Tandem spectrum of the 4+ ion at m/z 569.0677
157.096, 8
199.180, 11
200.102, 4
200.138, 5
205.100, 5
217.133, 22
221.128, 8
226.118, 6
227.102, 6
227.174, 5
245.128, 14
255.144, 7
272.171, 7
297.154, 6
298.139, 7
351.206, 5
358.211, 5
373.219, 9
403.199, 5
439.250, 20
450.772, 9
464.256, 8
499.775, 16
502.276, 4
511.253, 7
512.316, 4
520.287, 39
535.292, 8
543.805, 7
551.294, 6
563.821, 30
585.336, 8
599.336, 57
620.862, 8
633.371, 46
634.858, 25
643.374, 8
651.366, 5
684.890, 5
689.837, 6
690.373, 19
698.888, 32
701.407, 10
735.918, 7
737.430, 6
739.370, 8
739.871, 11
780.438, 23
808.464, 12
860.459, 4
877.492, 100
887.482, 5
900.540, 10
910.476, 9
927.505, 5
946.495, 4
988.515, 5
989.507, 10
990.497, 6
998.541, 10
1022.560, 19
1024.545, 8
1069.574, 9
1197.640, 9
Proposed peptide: KAPPRPGPVPEAAQPFLFTPR - very high
Molecular formula: C107H165N29O26
Calculated monoisotopic mass: 2272.2481 Da
Error: -2.8 ppm
Cleavages seen: 11 of 20
From protein: Myosin-14 (MYH14, Q7Z406)
Residues: 12-32
Taxon: Homo sapiens
Residues the ladder does not order: K1-A2, P3-V9, P10-E11, P20-R21
Ion assignments:
y7	877.492
b12++	599.336
y5	633.371
y4	520.287
b14++	698.888
b11++	563.821
b13++	634.858
y6	780.438
int. PF-CO	217.133
y7++	439.250
b14-NH3++	690.373
int. PF	245.128
b9	900.540
y3	373.219
b9++	450.772
y2	272.171
y2-NH3	255.144
int. PEA	298.139
int. AQP	297.154
int. QP	226.118
int. PE	227.102
y8-NH3	988.515
b2	200.138
int. PFL	358.211
y7-NH3	860.459
y4-H2O	502.276
int. AQ	200.102

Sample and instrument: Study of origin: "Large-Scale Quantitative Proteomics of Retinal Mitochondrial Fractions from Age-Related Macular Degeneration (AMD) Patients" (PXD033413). Taxonomy: Homo sapiens. Digestion: trypsin. What were the spectra measured on? Orbitrap Fusion Lumos.